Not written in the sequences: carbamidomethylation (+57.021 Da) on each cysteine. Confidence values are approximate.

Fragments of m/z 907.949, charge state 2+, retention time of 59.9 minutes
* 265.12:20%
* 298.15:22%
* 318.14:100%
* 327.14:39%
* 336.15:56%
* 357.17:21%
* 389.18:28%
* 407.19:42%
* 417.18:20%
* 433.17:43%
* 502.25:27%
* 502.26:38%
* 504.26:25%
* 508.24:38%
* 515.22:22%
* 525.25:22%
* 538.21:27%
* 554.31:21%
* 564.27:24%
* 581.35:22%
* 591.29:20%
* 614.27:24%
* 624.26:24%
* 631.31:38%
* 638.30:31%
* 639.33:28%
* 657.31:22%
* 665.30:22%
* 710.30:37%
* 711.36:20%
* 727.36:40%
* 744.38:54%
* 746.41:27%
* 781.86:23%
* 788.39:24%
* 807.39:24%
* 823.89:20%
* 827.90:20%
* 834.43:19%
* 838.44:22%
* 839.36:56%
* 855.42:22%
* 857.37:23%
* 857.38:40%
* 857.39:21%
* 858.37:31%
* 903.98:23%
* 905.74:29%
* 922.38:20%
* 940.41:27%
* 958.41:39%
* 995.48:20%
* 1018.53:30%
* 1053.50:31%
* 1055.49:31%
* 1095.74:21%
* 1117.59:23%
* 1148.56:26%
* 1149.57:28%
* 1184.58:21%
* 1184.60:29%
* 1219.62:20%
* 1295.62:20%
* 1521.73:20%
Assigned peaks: 389.18: y4; 502.26: y5 +L; 631.31: y6 +E; 744.38: y7 +L; 336.15: b3 +ATY; 407.19: b4 +A; 508.24: b5 +T; 710.30: b7 +SD; 857.37: b8 +F; 958.41: b9 +T; 1184.58: b11 +LL; 614.27: y6-17; 727.36: y7-17; 318.14: b3-18; 839.36: b8-18; 940.41: b9-18; 1053.50: b10-18; 1295.62: b12-18
Assignment: ATYATSDFTLLELNNAA - firm, 99%
Theoretical neutral mass: 1813.8734 Da
Bonds covered: 10 of 16
From protein: Protease 1 (P15636)
Taxon: Achromobacter lyticus
Termini: one end was not made by the enzyme

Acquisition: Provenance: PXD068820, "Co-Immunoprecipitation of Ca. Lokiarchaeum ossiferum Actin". The sample was obtained from Candidatus Lokiarchaeum ossiferum. Conditions of this sample: material: formaldehyde-crosslinked cell lysate; treatment: anti-Lokiactin antibody pull-down; extract: immunoprecipitation, on-bead digest. Enzymatic digestion was performed using trypsin. Acquisition was done on timsTOF HT.